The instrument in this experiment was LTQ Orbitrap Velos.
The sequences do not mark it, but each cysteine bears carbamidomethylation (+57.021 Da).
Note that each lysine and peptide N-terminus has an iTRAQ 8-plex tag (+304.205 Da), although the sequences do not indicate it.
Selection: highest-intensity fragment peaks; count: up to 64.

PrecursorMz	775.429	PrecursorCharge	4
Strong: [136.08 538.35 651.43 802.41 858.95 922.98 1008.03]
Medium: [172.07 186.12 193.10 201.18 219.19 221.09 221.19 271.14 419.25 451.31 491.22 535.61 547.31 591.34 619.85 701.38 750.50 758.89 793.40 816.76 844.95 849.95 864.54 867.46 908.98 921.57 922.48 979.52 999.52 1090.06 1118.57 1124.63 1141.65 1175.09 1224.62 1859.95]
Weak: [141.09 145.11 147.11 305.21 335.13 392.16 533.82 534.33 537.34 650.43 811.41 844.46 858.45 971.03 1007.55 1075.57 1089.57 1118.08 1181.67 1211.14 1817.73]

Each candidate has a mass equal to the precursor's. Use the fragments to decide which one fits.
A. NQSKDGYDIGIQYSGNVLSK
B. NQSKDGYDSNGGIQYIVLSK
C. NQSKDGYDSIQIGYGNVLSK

C fits best. The counts of b and y ions that match are 18 for A, 16 for B and 24 for C.

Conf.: 99%
Peak assignments: 451.31 y1 | 538.35 y2 | 651.43 y3 | 750.50 y4 | 864.54 y5 | 921.57 y6 | 1141.65 y8 | 419.25 b1 | 547.31 b2 | 533.82 b4(2+) | 1181.67 b5 | 591.34 b5(2+) | 619.85 b6(2+) | 701.38 b7(2+) | 758.89 b8(2+) | 802.41 b9(2+) | 858.95 b10(2+) | 922.98 b11(2+) | 979.52 b12(2+) | 1008.03 b13(2+) | 1089.57 b14(2+) | 1118.08 b15(2+) | 1175.09 b16(2+) | 1224.62 b17(2+) | 1124.63 y8-17 | 922.48 y14-17(2+) | 793.40 b9-18(2+) | 849.95 b10-18(2+) | 999.52 b13-17(2+) | 172.07 int(GN) | 193.10 int(GY-28) | 221.09 int(GY) | 271.14 int(GNV) | 335.13 int(YGN) | 392.16 int(GYGN) | 136.08 imm(Y) | 305.21 cleaved tag | 534.33 b4(2+) isotope | 1090.06 b14(2+) isotope | 1118.57 b15(2+) isotope